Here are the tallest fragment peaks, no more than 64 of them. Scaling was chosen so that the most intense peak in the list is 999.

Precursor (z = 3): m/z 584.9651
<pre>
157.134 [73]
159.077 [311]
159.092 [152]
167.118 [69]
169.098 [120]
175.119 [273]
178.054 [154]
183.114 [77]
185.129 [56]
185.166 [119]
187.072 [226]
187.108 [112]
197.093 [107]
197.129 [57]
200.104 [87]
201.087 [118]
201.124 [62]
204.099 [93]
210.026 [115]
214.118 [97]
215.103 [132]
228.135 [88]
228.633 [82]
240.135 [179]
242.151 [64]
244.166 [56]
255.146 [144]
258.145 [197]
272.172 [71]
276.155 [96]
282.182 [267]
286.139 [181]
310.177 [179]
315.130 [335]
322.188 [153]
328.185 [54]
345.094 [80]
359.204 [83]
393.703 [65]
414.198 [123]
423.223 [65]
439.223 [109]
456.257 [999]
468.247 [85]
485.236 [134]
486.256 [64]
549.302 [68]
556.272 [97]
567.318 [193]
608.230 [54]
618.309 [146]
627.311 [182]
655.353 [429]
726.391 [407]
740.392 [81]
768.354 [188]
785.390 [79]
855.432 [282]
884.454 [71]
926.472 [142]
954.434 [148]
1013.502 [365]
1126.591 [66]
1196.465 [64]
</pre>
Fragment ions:
157.13 AL-CO internal
159.08 a2
175.12 y1
183.11 LS-H2O internal
185.13 AL internal
187.07 b2
200.10 AQ internal
201.09 AE internal
201.12 LS internal
214.12 AAA internal
228.14 QV internal
228.63 y4^2
242.15 VAA internal
255.15 y2-NH3
272.17 y2
315.13 b3
359.20 y3
414.20 b4
456.26 y4
485.24 b5
556.27 b6
627.31 b7
655.35 y6
726.39 y7
740.39 b8
855.43 y8
926.47 y9
1013.50 y10
1126.59 y11
Best hit: DAQVAAALSAEAAQPSPR
Estimated confidence: 0.99
Modified residues: none; Monoisotopic mass: 1751.8802 Da; Mass error: -3.8 ppm; Cleavages seen: 15 of 17; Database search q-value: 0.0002; Protein match: RCK N-terminal domain-containing protein (CHLRE_16g687450v5, A0A2K3CUL6); Taxon: Chlamydomonas reinhardtii

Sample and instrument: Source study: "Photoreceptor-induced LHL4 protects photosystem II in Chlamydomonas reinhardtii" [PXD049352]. Organism(s): Chlamydomonas reinhardtii. Digestion enzyme: trypsin. The peptides were measured on Orbitrap Exploris 480.